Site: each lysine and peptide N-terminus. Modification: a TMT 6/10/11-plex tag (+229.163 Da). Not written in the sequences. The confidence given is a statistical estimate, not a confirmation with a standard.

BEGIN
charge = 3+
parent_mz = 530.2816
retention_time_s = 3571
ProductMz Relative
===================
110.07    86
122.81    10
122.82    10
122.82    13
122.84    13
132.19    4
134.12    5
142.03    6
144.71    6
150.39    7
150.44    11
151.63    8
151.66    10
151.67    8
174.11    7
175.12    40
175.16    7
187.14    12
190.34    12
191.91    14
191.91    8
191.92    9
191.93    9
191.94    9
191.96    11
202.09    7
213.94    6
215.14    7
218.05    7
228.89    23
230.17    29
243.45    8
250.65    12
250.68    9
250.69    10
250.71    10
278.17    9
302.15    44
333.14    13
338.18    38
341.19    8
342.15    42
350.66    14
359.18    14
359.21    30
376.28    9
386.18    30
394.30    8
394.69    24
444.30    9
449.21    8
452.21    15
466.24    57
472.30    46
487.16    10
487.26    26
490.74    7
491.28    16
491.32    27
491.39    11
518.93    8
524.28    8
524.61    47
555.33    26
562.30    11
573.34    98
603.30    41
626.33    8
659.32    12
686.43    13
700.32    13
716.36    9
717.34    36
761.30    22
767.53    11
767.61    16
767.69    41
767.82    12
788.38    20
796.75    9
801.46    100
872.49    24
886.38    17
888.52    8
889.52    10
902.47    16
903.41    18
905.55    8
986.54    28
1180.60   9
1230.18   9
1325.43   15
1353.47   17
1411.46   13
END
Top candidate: ELTLDANHQYR
Est. probability: 99%
Molecular formula: C66[13C]4H110N19[15N]O22
Calculated mass: 1587.8208 Da
Share of listed intensity explained: 58%
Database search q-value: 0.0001
Precursor neutral mass: 1587.823 Da
Residues the ladder does not order: none
Assignments: b5 at 801.46; b3 at 573.34; imm(H) at 110.07; y3 at 466.24; p-NH3+++ at 524.61; b2 at 472.30; y4++ at 302.15; y4 at 603.30; y1 at 175.12; y2 at 338.18; y5 at 717.34; b1 at 359.21; y6-NH3++ at 386.18; whole tag at 230.17; b7 at 986.54; b3-H2O at 555.33; y6++ at 394.69; b6 at 872.49; y6 at 788.38; y7 at 903.41; y7-NH3 at 886.38; y7++ at 452.21; y5-NH3++ at 350.66; y5++ at 359.18; b4 at 686.43; y5-NH3 at 700.32; internal-LT-CO at 187.14; b8++ at 562.30; a2 at 444.30; b9++ at 626.33; p-H2O+++ at 524.28; y3-NH3 at 449.21; internal-LT at 215.14

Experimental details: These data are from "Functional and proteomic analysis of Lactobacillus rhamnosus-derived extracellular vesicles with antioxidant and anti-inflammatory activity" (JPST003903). The sample comes from Lacticaseibacillus rhamnosus. Sample conditions: strain: BS-Pro-8 (KCTC 15876BP); material: bacterial vesicles (extracellular vesicles and cell-derived vesicles, pooled); method: TMT 6-plex, nano-LC C18, Orbitrap Exploris 480; tmt channels: extracellular vesicles and cell-derived vesicles. The protein sample was treated with trypsin for digestion. Acquired with HCD fragmentation.